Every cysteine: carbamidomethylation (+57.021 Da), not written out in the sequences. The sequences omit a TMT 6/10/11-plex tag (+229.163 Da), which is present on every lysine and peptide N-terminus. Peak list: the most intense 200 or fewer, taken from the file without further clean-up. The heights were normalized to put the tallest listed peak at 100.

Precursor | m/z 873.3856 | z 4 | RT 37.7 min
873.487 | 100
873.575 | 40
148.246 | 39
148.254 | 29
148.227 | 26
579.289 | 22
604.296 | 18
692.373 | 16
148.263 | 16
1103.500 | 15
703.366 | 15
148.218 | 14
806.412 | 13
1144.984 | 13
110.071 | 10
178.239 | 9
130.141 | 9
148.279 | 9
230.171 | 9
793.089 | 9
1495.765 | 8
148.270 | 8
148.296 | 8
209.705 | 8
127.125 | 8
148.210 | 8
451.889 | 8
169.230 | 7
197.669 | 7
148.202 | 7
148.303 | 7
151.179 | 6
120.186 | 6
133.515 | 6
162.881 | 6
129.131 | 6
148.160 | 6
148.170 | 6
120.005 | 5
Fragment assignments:
579.29	y5
692.37	y6
806.41	y7
1103.50	y9
604.30	b3
703.37	b4
1144.98	b18^2+
110.07	immonium H
230.17	cleaved tag
127.13	reporter ion
129.13	reporter ion
130.14	reporter ion
Peptide call: CVDVNECETGVHQCGEGQVCHNLPGSYR
Assignment confidence: 0.90
Alternatives: none found
PTMs: only the fixed ones | Calculated mass: 3489.5121 Da | Share of listed intensity explained: 27% | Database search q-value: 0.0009 | Taxon: Felis catus | Order taken from the database: C1-D3, N5-Q18, C20-H21, P24-R28

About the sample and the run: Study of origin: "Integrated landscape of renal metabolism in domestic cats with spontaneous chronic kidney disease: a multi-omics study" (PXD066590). The sample was sourced from Felis catus. The enzyme used for digestion was trypsin. Data were collected on Orbitrap Fusion Lumos.